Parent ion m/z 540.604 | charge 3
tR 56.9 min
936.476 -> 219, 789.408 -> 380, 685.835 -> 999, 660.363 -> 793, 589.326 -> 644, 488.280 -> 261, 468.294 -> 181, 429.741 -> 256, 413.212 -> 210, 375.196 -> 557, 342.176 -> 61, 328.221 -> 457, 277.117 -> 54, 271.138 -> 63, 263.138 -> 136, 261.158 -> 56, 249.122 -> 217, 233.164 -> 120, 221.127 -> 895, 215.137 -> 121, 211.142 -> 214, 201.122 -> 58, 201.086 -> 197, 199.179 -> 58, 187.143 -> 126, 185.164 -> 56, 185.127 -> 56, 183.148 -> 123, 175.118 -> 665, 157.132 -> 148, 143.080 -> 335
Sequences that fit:
1) AAAGAAAAEFEATLAER, probability 0.99
PTMs: none
Elemental formula: C69H110N20O25
Explained intensity: 59%
Cleavages seen: 11 of 16
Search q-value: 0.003
Neutral mass: 1618.790 Da
Residues the ladder does not order: A3-G4, A7-E9, A15-E16
Labelled peaks:
936.476 -> 219 [y8+], 789.408 -> 380 [y7+], 685.835 -> 999 [n/a], 660.363 -> 793 [y6+], 589.326 -> 644 [y5+], 488.280 -> 261 [y4+], 468.294 -> 181 [n/a], 429.741 -> 256 [n/a], 413.212 -> 210 [b6+], 375.196 -> 557 [y3+], 342.176 -> 61 [b5+], 328.221 -> 457 [n/a], 277.117 -> 54 [internal EF], 271.138 -> 63 [b4+], 263.138 -> 136 [n/a], 261.158 -> 56 [n/a], 249.122 -> 217 [internal EF-CO], 233.164 -> 120 [n/a], 221.127 -> 895 [n/a], 215.137 -> 121 [internal TL], 211.142 -> 214 [n/a], 201.122 -> 58 [n/a], 201.086 -> 197 [internal AE], 199.179 -> 58 [n/a], 187.143 -> 126 [internal TL-CO], 185.164 -> 56 [n/a], 185.127 -> 56 [internal LA], 183.148 -> 123 [n/a], 175.118 -> 665 [y1+], 157.132 -> 148 [internal LA-CO], 143.080 -> 335 [b2+]

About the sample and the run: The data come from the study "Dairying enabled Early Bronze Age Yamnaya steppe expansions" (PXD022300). Sample conditions: organism: Homo sapiens; material: dental calculus (ancient). Proteins were proteolysed with trypsin. Which instrument? Q Exactive HF.